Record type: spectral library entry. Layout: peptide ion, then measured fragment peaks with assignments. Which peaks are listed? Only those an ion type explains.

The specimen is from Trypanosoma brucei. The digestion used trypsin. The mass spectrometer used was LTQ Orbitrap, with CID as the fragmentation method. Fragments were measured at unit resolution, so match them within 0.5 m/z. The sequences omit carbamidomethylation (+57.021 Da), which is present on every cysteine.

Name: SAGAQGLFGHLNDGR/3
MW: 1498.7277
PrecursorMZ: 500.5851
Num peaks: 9
232.14 2 y2+
448.13 4 y13+++
458.43 5 y8++
471.81 3 y14+++
543.53 14 y10++
607.46 10 y11++
635.12 3 b13++
642.79 7 y12++
671.59 100 y13++
Est. probability: 0.99